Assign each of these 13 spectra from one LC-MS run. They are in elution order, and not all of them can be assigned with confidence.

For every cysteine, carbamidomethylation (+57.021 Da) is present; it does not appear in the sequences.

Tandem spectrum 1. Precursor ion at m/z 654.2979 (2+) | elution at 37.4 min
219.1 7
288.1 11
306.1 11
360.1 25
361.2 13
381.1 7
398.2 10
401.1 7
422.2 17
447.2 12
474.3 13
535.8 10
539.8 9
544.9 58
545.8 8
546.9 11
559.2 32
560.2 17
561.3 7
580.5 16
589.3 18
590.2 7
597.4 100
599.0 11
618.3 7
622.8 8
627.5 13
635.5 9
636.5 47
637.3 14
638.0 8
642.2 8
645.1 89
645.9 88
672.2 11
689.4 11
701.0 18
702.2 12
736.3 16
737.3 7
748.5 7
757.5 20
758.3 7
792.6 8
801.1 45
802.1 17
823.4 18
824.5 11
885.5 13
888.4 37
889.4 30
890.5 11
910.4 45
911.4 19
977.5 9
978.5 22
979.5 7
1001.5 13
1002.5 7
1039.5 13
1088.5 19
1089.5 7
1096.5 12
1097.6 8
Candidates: {"NPGESSFDLADR": "99%"}
Theoretical neutral mass: 1306.5790 Da
Cleavages seen: 8 of 11
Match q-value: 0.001
Protein: Extracellular superoxide dismutase [Cu-Zn] (Sod3, O09164)
Taxon: Mus musculus
Identified fragments:
b4-NH3: 381.1
b4: 398.2
y4: 474.3
y5: 589.3
y5 M+1: 590.2
y11 2+: 597.4
precursor-H2O 2+: 645.1
b7-NH3: 702.2
y6: 736.3
y6 M+1: 737.3
y7: 823.4
y7 M+1: 824.5
y8: 910.4
y8 M+1: 911.4
b10-NH3: 1001.5
b10-NH3 M+1: 1002.5
y9: 1039.5
y10: 1096.5
y10 M+1: 1097.6

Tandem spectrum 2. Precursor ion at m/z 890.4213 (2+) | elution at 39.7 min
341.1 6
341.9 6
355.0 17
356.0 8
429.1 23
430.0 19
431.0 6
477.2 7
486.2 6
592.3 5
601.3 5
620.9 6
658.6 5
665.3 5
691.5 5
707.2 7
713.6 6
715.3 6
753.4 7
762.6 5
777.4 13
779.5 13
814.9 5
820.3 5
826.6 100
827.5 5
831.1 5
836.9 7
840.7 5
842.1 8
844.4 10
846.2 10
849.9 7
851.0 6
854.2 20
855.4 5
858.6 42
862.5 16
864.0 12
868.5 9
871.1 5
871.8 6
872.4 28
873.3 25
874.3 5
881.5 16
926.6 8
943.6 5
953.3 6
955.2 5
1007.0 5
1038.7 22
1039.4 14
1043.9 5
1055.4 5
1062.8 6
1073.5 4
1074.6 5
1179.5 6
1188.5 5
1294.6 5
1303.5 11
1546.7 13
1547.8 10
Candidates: {"KLEDDILVM(+15.99)DDQN(+0.98)SK": "75%", "KLEDDILVM(+15.99)DDQ(+0.98)NSK": "20%"}
Localization is not certain.
Protein: Myosin-11 (Myh11, O08638)
Taxon: Mus musculus
Identified fragments under the best match:
y4: 477.2
b4: 486.2
y5: 592.3
b5: 601.3
y6: 707.2
y14 2+: 826.6
y7: 854.2
precursor-H2O 2+: 881.5
b8: 926.6
y8: 953.3
b9-H2O: 1055.4
b9: 1073.5
y10: 1179.5
b10: 1188.5
y11: 1294.6
b11: 1303.5
b13: 1546.7
b13 M+1: 1547.8

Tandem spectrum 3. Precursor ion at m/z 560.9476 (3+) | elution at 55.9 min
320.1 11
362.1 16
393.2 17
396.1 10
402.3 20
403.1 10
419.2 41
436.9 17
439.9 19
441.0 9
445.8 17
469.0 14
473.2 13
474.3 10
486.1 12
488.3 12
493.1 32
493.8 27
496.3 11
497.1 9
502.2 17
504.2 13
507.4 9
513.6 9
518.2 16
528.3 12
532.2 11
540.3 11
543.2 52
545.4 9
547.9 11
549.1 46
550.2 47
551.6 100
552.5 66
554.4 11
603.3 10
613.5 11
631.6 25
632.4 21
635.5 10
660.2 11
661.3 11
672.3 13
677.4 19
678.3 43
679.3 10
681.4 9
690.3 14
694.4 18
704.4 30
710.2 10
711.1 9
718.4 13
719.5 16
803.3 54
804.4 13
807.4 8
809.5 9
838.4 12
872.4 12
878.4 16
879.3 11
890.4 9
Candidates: {"PFDQTTISLQMGTNK": "99%"}
Theoretical neutral mass: 1679.8189 Da
Cleavages seen: 7 of 14
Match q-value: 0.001
Protein: Calponin-3 (Cnn3, Q9DAW9)
Taxon: Mus musculus
Identified fragments:
y3: 362.1
y7 2+: 396.1
b7 2+: 402.3
y4: 419.2
y8 2+: 439.9
b8 2+: 445.8
b9-H2O 2+: 493.1
y9 2+: 496.3
b9 2+: 502.2
y5-H2O: 532.2
y5: 550.2
y6: 678.3
y6 M+1: 679.3
b6: 690.3
b7: 803.3
b7 M+1: 804.4
b8-H2O: 872.4
y8: 878.4
y8 M+1: 879.3
b8: 890.4

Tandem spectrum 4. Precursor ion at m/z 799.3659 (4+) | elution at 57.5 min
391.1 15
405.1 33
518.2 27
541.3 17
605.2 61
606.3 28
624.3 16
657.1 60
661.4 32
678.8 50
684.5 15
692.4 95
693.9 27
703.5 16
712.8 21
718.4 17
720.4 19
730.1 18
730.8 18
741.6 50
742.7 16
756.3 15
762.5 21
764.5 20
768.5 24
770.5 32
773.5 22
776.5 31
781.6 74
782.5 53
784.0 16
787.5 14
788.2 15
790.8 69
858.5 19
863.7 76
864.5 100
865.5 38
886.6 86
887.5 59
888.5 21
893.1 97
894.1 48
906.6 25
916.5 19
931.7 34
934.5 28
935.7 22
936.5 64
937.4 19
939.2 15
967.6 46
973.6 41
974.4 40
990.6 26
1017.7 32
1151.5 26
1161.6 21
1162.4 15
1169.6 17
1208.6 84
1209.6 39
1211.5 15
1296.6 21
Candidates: {"LYQLSPADSGEYVCQ(+0.98)VAGSSHPEHEASFK": "95%"}
Theoretical neutral mass: 3193.4299 Da
Cleavages seen: 12 of 28
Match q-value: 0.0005
Protein: Basement membrane-specific heparan sulfate proteoglycan core protein (Hspg2, Q05793)
Taxon: Mus musculus
Identified fragments:
b3: 405.1
b4: 518.2
y9 2+: 541.3
b5: 605.2
b5 M+1: 606.3
y12 2+: 657.1
y18 3+: 678.8
y13 2+: 692.4
y6: 718.4
y14 2+: 741.6
b7-NH3: 756.3
b7: 773.5
y16 2+: 886.6
y25 3+: 893.1
b16 2+: 906.6
y27 3+: 973.6
y18 2+: 1017.7
y10-NH3: 1151.5
b11: 1161.6
b11 M+1: 1162.4
y22 2+: 1211.5
a12: 1296.6

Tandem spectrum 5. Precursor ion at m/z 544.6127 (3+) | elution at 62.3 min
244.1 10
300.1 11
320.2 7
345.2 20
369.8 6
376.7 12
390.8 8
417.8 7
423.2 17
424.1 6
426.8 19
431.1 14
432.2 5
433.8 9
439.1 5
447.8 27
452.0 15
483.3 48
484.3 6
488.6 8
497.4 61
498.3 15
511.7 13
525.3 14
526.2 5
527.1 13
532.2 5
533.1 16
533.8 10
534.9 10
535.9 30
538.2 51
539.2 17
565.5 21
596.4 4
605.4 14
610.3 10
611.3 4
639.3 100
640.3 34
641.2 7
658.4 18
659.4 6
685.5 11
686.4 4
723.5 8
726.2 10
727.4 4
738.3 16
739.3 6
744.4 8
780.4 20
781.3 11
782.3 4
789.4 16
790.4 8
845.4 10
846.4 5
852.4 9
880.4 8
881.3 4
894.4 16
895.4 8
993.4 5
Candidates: unassigned

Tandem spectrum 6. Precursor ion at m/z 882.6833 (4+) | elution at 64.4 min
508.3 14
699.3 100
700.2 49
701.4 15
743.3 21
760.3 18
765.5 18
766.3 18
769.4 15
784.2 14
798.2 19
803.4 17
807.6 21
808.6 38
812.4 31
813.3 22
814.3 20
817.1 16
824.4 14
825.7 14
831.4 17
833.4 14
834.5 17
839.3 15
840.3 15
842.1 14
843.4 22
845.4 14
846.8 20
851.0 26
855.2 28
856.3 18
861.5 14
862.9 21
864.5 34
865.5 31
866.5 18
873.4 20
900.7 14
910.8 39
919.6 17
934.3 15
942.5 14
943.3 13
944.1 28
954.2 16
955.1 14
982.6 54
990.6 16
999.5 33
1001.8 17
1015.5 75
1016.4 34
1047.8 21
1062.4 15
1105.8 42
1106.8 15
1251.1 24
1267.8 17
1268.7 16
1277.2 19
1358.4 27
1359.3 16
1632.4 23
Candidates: {"REDAITQQNTIQNEAATLPDPGTSYLPQDPSR isolated at M+1": "90%"}
Theoretical neutral mass: 3525.6972 Da
Cleavages seen: 6 of 31
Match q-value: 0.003
Protein: PRKC apoptosis WT1 regulator protein (Pawr, Q925B0)
Taxon: Mus musculus
Identified fragments:
y6: 699.3
y6 M+1: 700.2
y14 2+: 765.5
y7: 812.4
b8: 942.5
b18-H2O 2+: 990.6
b18 2+: 999.5
y9: 1062.4
b20 2+: 1105.8
b24-H2O 2+: 1267.8
b25 2+: 1358.4

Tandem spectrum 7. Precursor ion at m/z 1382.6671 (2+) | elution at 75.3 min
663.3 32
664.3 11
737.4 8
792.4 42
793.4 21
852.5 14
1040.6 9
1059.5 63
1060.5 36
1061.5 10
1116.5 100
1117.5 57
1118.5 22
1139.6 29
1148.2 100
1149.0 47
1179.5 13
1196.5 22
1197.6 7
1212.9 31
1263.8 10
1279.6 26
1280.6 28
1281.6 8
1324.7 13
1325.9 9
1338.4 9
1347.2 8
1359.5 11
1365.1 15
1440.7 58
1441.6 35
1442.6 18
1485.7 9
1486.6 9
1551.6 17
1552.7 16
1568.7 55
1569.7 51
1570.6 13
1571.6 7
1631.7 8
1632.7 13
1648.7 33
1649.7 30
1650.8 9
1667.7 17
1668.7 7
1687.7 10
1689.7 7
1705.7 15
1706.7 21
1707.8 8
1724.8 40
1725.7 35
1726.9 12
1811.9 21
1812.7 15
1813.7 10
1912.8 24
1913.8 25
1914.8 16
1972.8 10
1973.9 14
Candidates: {"LQVEPAVDTSGVQ(+0.98)CYGPGIEGQGVFR": "40%"}
Identified fragments:
y6: 663.3
y6 M+1: 664.3
b7: 737.4
y7: 792.4
y7 M+1: 793.4
b8: 852.5
b10: 1040.6
y10: 1059.5
y10 M+1: 1060.5
y11: 1116.5
y11 M+1: 1117.5
y22 2+: 1148.2
b12-NH3: 1179.5
b12: 1196.5
b12 M+1: 1197.6
y23 2+: 1212.9
y12: 1279.6
b14: 1485.7
b14 M+1: 1486.6
y14-NH3: 1551.6
y14-NH3 M+1: 1552.7
y14: 1568.7
y14 M+1: 1569.7
b15-NH3: 1631.7
b15: 1648.7
b15 M+1: 1649.7
y15: 1667.7
y15 M+1: 1668.7
b16-H2O: 1687.7
b16: 1705.7
y16-H2O: 1706.7
y16: 1724.8
y16 M+1: 1725.7
y17: 1811.9
y17 M+1: 1812.7
y18: 1912.8
y18 M+1: 1913.8
b19: 1972.8
b19 M+1: 1973.9

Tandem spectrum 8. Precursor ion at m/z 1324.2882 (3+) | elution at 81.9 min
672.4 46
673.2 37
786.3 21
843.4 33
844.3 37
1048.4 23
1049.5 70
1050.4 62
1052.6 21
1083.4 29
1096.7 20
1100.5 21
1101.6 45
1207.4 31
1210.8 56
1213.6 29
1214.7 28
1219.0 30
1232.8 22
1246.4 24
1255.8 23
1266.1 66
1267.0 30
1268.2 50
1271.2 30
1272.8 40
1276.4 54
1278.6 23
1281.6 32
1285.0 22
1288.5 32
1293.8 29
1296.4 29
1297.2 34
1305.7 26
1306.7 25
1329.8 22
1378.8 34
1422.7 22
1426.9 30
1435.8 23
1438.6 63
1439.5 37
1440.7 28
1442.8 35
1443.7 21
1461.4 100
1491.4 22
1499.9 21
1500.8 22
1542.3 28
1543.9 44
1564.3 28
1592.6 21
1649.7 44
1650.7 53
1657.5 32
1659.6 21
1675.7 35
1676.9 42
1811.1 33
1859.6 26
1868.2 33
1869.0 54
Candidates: {"SSIHTFM(+15.99)TQPEYPADDELSQSFLDIQEGNPELVSK isolated at M+2": "50%", "SSIHTFM(+15.99)TQPEYPADDELSQSFLDIQ(+0.98)EGNPELVSK isolated at M+1": "25%", "SSIHTFM(+15.99)TQPEYPADDELSQSFLDIQEGN(+0.98)PELVSK isolated at M+1": "5%"}
Deamidation and a 13C precursor both add about 1 Da.
Protein: Plasma membrane calcium-transporting ATPase 4 (Atp2b4, Q6Q477)
Taxon: Mus musculus
Identified fragments under the best match:
y6: 672.4
y7: 786.3
y8: 843.4
b9: 1049.5
b19 2+: 1083.4
y10: 1100.5
y11: 1213.6
y23 2+: 1266.1
b24 2+: 1378.8
b12: 1438.6
b12 M+1: 1439.5
b28 2+: 1592.6
b29 2+: 1649.7
y15: 1675.7
y15 M+1: 1676.9
b33 2+: 1868.2

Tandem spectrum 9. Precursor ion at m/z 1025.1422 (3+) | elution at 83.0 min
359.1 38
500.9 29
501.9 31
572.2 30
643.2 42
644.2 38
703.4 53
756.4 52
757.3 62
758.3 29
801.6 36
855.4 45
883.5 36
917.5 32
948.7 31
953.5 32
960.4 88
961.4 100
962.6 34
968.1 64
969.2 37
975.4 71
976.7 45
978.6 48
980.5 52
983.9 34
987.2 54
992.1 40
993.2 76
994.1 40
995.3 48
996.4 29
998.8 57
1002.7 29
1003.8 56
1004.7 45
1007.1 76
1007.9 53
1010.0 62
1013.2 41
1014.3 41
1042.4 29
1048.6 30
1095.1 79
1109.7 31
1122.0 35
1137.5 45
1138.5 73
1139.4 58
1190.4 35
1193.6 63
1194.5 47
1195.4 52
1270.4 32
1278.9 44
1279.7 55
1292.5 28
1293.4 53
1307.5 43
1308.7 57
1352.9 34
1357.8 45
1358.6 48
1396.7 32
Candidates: {"VPM(+15.99)NGFAELYGSNGPQSFTVEQWGTPDK isolated at M+1": "75%", "VP(+15.99)MNGFAELYGSNGPQSFTVEQWGTPDK isolated at M+1": "10%"}
Localization is not certain.
Protein: E3 ubiquitin-protein ligase NEDD4 (Nedd4, P46935)
Taxon: Mus musculus
Identified fragments under the best match:
y3: 359.1
y6: 703.4
b17 2+: 883.5
y8: 960.4
y18 2+: 968.1
b9: 975.4
y9-NH3: 1042.4
b10: 1138.5
b10 M+1: 1139.4
y23 2+: 1279.7
y11 or b24 2+: 1307.5
b25 2+: 1357.8
b13: 1396.7

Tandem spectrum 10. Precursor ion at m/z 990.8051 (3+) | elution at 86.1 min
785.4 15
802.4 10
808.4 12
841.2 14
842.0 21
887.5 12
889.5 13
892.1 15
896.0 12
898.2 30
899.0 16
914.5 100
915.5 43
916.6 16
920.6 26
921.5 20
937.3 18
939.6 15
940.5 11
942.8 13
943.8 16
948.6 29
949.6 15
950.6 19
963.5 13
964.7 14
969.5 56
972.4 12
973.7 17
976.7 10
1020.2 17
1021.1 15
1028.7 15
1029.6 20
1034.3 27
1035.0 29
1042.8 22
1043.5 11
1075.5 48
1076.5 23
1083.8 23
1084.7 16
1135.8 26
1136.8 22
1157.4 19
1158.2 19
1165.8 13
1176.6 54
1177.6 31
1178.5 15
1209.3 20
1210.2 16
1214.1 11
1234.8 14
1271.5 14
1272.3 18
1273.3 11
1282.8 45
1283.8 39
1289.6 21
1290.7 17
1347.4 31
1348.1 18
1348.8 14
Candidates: {"NYEFM(+15.99)WNPHLGYILTCPSN(+0.98)LGTGLR": "85%"}
Theoretical neutral mass: 2969.3840 Da
Cleavages seen: 11 of 24
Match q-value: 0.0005
Protein: Creatine kinase B-type (Ckb, Q04447)
Taxon: Mus musculus
Identified fragments:
b14 2+: 898.2
y17 2+: 937.3
b15 2+: 948.6
b16 2+: 1028.7
y19 2+: 1042.8
y10: 1075.5
y10 M+1: 1076.5
y20 2+: 1135.8
y11: 1176.6
y11 M+1: 1177.6
y21 2+: 1209.3
b20 2+: 1234.8
y22 2+: 1282.8
y12: 1289.6
y12 M+1: 1290.7
y23 2+: 1347.4

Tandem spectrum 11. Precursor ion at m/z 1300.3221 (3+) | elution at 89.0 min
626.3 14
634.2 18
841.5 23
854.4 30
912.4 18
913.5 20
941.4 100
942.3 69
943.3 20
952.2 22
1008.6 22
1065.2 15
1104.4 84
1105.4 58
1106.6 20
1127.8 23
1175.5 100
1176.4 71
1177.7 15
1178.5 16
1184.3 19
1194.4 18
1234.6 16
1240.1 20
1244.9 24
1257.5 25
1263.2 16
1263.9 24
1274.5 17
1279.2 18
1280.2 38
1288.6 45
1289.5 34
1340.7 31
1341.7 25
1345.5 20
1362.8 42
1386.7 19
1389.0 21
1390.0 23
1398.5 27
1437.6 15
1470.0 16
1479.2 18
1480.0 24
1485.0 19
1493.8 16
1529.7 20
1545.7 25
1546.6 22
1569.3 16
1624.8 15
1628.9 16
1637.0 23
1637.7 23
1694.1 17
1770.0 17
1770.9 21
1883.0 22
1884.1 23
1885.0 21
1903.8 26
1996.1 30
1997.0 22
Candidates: {"ALTQVLSQANTGGVQSTLLLN(+0.98)NEGSLLAYSGYGDTDAR": "30%", "ALTQVLSQANTGGVQ(+0.98)STLLLNNEGSLLAYSGYGDTDAR": "25%", "ALTQVLSQANTGGVQSTLLLNN(+0.98)EGSLLAYSGYGDTDAR": "25%"}
Localization is not certain.
Protein: Ragulator complex protein LAMTOR2 (Lamtor2, Q9JHS3)
Taxon: Mus musculus
Identified fragments under the best match:
b6: 626.3
y6: 634.2
b8: 841.5
y8: 854.4
b9: 912.4
y9: 941.4
y9 M+1: 942.3
y10: 1104.4
y10 M+1: 1105.4
y11: 1175.5
y11 M+1: 1176.4
b23 2+: 1177.7
y24 2+: 1280.2
y12: 1288.6
y12 M+1: 1289.5
b14: 1340.7
b14 M+1: 1341.7
b27 2+: 1362.8
y27 2+: 1386.7
b28 2+: 1398.5
y28 2+: 1437.6
b29 2+: 1480.0
y30 2+: 1529.7
y15: 1545.7
y15 M+1: 1546.6
y33 2+: 1694.1
b18 or b35 2+: 1770.0
b19: 1883.0
b19 M+1: 1884.1
y18: 1903.8
b20: 1996.1
b20 M+1: 1997.0

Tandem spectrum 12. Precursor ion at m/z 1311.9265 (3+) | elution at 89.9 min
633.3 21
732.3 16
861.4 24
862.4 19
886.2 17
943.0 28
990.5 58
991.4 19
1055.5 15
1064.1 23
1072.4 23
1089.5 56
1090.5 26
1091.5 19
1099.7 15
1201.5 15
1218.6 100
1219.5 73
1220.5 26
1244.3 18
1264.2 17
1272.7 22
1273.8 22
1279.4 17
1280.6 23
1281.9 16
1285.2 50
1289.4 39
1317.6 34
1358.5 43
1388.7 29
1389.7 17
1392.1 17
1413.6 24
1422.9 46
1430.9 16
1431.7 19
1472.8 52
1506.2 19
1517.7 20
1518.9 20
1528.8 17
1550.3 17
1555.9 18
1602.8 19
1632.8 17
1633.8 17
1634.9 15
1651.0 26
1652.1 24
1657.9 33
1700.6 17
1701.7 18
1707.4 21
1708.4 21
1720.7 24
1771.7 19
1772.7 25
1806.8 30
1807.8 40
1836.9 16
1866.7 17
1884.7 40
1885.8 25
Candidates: {"EGDELGEGERPEDDTAAIELSSDEAVEVEEVIEESR isolated at M+1": "99%"}
Theoretical neutral mass: 3931.7454 Da
Cleavages seen: 17 of 35
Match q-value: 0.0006
Protein: Caveolae-associated protein 1 (Cavin1, O54724)
Taxon: Mus musculus
Identified fragments:
y5: 633.3
y6: 732.3
y7: 861.4
b18 2+: 943.0
y8: 990.5
y8 M+1: 991.4
b20 2+: 1064.1
b10: 1072.4
y9: 1089.5
y9 M+1: 1090.5
y10-NH3: 1201.5
y10: 1218.6
y10 M+1: 1219.5
b24-H2O 2+: 1264.2
y11: 1317.6
b26 2+: 1358.5
y12: 1388.7
y12 M+1: 1389.7
b13: 1413.6
b27 2+: 1422.9
y13: 1517.7
y13 M+1: 1518.9
y14: 1632.8
y14 M+1: 1633.8
b31 2+: 1651.0
y30-H2O 2+: 1657.9
b16: 1700.6
b32 2+: 1707.4
b17: 1771.7
b17 M+1: 1772.7
y16: 1806.8
b18: 1884.7
b18 M+1: 1885.8

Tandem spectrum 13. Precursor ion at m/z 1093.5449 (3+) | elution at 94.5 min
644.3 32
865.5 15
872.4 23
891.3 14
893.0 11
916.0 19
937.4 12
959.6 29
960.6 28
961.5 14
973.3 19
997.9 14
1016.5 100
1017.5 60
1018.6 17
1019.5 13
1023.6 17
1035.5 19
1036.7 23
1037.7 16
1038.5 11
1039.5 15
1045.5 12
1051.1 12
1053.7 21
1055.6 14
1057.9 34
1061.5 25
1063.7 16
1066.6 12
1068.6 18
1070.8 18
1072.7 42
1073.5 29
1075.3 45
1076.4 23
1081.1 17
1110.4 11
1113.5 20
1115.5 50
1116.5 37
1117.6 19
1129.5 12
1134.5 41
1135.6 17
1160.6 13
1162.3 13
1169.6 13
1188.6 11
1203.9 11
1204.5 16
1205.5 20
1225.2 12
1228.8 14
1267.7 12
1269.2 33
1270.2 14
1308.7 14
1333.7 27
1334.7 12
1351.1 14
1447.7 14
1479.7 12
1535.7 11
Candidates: {"EALDNTVEYVAQNTPAM(+15.99)WLVGPFAPGITEK isolated at M+1": "80%", "EALDNTVEYVAQNTP(+15.99)AMWLVGPFAPGITEK isolated at M+1": "5%"}
Localization is not certain.
Protein: Perilipin-3 (Plin3, Q9DBG5)
Taxon: Mus musculus
Identified fragments under the best match:
y6 or b6: 644.3
y16 2+: 865.5
b8: 872.4
y17 2+: 916.0
y9: 959.6
y18 2+: 973.3
y10: 1016.5
y10 M+1: 1017.5
b9: 1035.5
y20 2+: 1072.7
y11: 1115.5
y11 M+1: 1116.5
b10: 1134.5
b10 M+1: 1135.6
b11-NH3: 1188.6
y22 2+: 1203.9
b11: 1205.5
y12: 1228.8
b24-H2O 2+ or y24-H2O 2+: 1308.7
b12: 1333.7
b12 M+1: 1334.7
b13: 1447.7

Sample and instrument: The specimen is from Mus musculus. The study tests whether silencing sortilin with an antisense oligonucleotide reduces atherosclerosis and vascular calcification, and whether the effect depends on sex. Male and female Ldlr-deficient mice on a high-fat diet received a control antisense oligonucleotide or the sortilin one for 15 weeks (n=5 per group). Aortic arches were analysed by label-free proteomics. Experimental condition: material: aortic arch; genotype: Ldlr knockout; medium: high-fat diet; time: 15 weeks of treatment; treatment: control antisense oligonucleotide (ASO-CT). Digestion enzyme: trypsin. Peptides were fragmented with CID and the spectra were recorded on Orbitrap Fusion Lumos. MS2 resolution: low (0.5 m/z tolerance).